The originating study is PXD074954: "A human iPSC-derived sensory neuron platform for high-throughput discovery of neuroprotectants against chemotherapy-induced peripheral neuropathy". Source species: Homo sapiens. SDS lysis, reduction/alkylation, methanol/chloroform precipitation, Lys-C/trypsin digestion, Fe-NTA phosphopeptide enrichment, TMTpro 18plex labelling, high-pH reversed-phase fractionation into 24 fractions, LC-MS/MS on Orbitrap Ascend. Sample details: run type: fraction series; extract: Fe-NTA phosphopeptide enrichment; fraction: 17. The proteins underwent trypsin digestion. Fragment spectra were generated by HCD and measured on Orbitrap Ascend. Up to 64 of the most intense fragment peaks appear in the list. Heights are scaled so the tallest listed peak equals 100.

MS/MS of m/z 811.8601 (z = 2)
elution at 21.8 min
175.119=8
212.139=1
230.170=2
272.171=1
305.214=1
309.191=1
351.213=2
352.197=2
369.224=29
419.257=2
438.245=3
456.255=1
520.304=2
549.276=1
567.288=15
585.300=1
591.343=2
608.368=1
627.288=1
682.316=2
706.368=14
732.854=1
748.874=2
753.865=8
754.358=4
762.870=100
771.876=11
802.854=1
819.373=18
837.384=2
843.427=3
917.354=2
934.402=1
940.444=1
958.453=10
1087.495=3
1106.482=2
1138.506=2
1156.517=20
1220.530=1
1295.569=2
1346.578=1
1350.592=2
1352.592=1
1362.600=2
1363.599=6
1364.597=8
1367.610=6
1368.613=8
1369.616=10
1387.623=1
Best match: [TMTpro]-NTADHDES[Phospho]PPR
How sure: 99%
Modifications: a TMTpro tag on the N-terminus and phosphorylation on S8; Precursor error: -0.1 ppm; Explained intensity: 74%; Cleavages seen: 10 of 10; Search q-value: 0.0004; Protein match: Histone acetyltransferase KAT7 (KAT7, O95251); Residues: 117-127
Annotation: [(175.119, "y1"), (272.171, "y2"), (305.214, "tag ion"), (351.213, "y3-H2O"), (352.197, "y3-NH3"), (369.224, "y3"), (419.257, "b1"), (438.245, "y4-H3PO4"), (520.304, "b2"), (567.288, "y5-H3PO4"), (591.343, "b3"), (627.288, "b9-H3PO4++"), (682.316, "y6-H3PO4"), (706.368, "b4"), (762.870, "precursor-H3PO4++"), (802.854, "precursor-H2O++"), (819.373, "y7-H3PO4"), (843.427, "b5"), (917.354, "y7"), (934.402, "y8-H3PO4"), (940.444, "b6-H2O"), (958.453, "b6"), (1087.495, "b7"), (1106.482, "y10-H3PO4"), (1156.517, "b8-H3PO4")]